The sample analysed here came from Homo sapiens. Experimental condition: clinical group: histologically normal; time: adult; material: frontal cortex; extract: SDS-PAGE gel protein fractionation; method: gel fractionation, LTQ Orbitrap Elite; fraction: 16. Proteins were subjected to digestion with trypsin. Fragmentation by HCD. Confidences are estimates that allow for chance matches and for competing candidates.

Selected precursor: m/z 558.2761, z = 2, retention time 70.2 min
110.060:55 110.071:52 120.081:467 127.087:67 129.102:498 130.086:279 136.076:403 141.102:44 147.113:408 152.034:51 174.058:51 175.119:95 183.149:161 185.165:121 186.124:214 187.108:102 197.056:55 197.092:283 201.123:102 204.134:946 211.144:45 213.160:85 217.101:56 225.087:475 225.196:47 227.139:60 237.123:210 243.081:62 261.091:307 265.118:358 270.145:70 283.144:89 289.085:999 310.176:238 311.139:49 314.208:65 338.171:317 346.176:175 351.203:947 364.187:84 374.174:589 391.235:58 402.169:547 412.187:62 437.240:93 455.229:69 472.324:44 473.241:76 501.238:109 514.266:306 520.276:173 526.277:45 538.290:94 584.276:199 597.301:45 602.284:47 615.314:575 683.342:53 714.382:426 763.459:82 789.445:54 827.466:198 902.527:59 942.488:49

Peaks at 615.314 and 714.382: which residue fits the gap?
The gap equals 99.068 and corresponds to valine (V), which has a residue mass of 99.068.

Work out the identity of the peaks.
y1 +K 147.113
y2 +G 204.134
y3 +F 351.203
y4 +Y 514.266
y5 +T 615.314
y6 +V 714.382
y7 +L 827.466
y8 +D 942.488
b1 +[+42.0106]-M 174.058
b2 +D 289.085
b3 +L 402.169
b4 +V 501.238
b5 +T 602.284
y1-H2O 129.102
y1-NH3 130.086
y2-H2O 186.124
y2-NH3 187.108
y5-H2O 597.301
b5-H2O 584.276
a2 261.091
a3 374.174
a4 473.241
internal-LV-CO 185.165
internal-VT 201.123
internal-LV 213.160
internal-TY-CO 237.123
internal-TY 265.118
internal-YF-CO 283.144
internal-YF 311.139
internal-LVT 314.208
internal-VTY-H2O 346.176
internal-VTY 364.187
internal-TYF 412.187
F immonium 120.081
Y immonium 136.076

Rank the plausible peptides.
#1 [+42.0106]-MDLVTYFGK 0.99